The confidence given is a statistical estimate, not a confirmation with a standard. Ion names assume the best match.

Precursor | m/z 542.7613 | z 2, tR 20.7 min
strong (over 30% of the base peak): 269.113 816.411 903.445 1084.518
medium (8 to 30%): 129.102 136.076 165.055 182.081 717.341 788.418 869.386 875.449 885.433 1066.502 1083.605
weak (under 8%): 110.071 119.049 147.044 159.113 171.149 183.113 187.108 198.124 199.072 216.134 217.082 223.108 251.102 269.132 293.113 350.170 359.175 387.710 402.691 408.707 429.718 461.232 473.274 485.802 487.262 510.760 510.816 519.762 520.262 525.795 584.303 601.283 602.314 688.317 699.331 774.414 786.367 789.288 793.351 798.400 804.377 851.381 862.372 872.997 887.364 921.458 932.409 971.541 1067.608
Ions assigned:
182.08: y1
269.11: y2
869.39: y7
216.13: b2
473.27: b4
602.31: b5
717.34: b6
359.18: b6 2+
816.41: b7
408.71: b7 2+
903.45: b8
251.10: y2-H2O
350.17: y3-H2O
851.38: y7-H2O
198.12: b2-H2O
584.30: b5-H2O
699.33: b6-H2O
798.40: b7-H2O
885.43: b8-H2O
788.42: a7
875.45: a8
1084.52: precursor
159.11: internal VS-CO
187.11: internal VS
136.08: Imm-Y
Likeliest peptide: SKKEEDVSY
Estimated confidence: almost certain, 99%
Modified residues: none
Chemical formula: C46H73N11O19
Mass error: -0.3 ppm
Protein: Golgin subfamily B member 1 (GOLGB1, Q14789)
Taxon: Homo sapiens
Measured neutral mass: 1083.508 Da
Order not fixed by the main ion series: S1-K2, K3-E4

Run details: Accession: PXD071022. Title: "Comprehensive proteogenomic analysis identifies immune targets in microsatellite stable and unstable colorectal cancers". Sample source (organism): Homo sapiens. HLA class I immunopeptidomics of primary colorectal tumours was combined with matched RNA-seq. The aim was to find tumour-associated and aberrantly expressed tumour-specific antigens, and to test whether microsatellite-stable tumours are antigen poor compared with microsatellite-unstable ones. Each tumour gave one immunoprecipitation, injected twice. No digest: the peptides were measured without adding a protease. The mass spectrometer was Orbitrap Ascend.